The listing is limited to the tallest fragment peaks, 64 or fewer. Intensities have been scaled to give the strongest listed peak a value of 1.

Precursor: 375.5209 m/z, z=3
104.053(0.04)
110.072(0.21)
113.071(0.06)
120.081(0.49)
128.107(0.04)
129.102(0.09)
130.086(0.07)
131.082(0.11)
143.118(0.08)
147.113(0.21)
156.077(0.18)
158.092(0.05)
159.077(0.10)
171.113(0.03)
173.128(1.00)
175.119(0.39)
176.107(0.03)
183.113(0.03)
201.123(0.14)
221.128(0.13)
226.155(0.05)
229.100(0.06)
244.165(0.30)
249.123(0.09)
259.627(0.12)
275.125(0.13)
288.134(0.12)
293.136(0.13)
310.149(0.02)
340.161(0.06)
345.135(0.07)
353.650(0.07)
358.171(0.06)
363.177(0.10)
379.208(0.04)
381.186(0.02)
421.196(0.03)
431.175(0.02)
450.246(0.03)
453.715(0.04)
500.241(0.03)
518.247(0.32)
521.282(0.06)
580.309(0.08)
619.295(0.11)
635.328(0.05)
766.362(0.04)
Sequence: SLGTFTPQHH (0.99)
Modified residues: none
Elemental formula: C50H73N15O15
Calculated monoisotopic mass: 1123.5411 Da
Bond coverage: 7 of 9
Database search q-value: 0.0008
Species: Mus musculus
Observed mass: 1123.541 Da
Interpreted peaks: {"y1": 156.077, "y2": 293.136, "y3": 421.196, "y4": 518.247, "y4(2+)": 259.627, "y5": 619.295, "y5(2+)": 310.149, "y6": 766.362, "b2": 201.123, "y2-H2O": 275.125, "y8-H2O(2+)": 453.715, "b2-H2O": 183.113, "a2": 173.128, "int(GT-CO)": 131.082, "int(LG-CO)": 143.118, "int(GT)": 159.077, "int(LG)": 171.113, "int(TF-CO)": 221.128, "int(TF)": 249.123, "int(PQH)": 363.177, "immonium H": 110.072, "immonium F": 120.081}

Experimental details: Sample from Mus musculus. Conditions of this sample: material: brain. Proteins were subjected to digestion with trypsin. MS used: Q Exactive.